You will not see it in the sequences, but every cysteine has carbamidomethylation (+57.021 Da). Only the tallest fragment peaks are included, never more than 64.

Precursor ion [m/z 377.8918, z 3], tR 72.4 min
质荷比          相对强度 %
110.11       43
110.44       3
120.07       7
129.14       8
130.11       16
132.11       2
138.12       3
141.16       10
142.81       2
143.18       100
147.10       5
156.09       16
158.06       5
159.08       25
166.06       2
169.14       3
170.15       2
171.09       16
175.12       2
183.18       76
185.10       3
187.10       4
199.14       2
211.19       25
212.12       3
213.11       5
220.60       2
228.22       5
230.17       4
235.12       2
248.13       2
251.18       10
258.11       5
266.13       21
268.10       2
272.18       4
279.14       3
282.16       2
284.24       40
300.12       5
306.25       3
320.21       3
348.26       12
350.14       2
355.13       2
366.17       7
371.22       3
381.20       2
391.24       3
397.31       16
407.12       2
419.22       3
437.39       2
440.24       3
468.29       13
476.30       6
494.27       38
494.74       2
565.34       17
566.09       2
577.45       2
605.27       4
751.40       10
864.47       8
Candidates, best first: {"AVPLWAPLHK": 0.99}
Modifications: none
Theoretical neutral mass: 1130.6600 Da
Stretches of unproven order: A1-V2, L8-H9
Assigned peaks:
| m/z | ion |
|---|---|
| 143.18 | a2 |
| 110.11 | imm H |
| 284.24 | y2 or b5^2 |
| 494.27 | y4 |
| 159.08 | imm W |
| 266.13 | y2-H2O |
| 565.34 | y5 |
| 171.09 | b2 |
| 130.11 | y1-NH3 |
| 397.31 | y3 |
| 751.40 | y6 |
| 129.14 | y1-H2O |
| 864.47 | y7 |
| 476.30 | y4-H2O |
| 147.10 | y1 |
| 199.14 | y3^2 |
| 268.10 | b3 |
| 381.20 | b4 |

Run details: Species sampled: Prymnesium parvum. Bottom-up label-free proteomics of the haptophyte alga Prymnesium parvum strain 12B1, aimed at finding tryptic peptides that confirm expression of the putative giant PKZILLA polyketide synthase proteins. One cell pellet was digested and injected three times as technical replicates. Experimental condition: strain: 12B1; material: lyophilized cell pellet; extract: tryptic peptides (urea/SDS lysate). Peptides were generated by digestion with trypsin. MS instrument: Orbitrap Fusion | fragmentation: HCD. The fragment scans are low resolution (about ±0.5 m/z).